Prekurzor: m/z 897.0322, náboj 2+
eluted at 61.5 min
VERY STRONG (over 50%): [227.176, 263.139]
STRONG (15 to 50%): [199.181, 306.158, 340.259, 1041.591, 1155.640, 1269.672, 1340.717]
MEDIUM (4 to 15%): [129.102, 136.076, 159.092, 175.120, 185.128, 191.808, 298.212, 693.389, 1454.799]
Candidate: LIILANGGPQGLVQIMR - very high, 99%
Modifications: none
Molecular formula: C80H141N23O21S
Calculated mass: 1792.0393 Da
Bond coverage: 8 of 16
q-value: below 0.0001
Organism: Mus musculus
Precursor neutral mass: 1792.050 Da
Identified fragments: y(1) 175.120; int(LA) 185.128; a(2) 199.181; b(2) 227.176; int(ILA) 298.212; y(2) 306.158; b(3) 340.259; y(9) 1041.591; y(11) 1155.640; y(12) 1269.672; y(13) 1340.717

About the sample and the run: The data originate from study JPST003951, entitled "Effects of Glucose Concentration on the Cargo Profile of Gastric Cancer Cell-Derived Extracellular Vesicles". Sample: Mus musculus. Experimental condition: strain: GAN-KP gastric cancer cells; material: extracellular vesicles from conditioned medium. Protein cleavage by trypsin. The mass spectrometer used for acquisition was Q Exactive.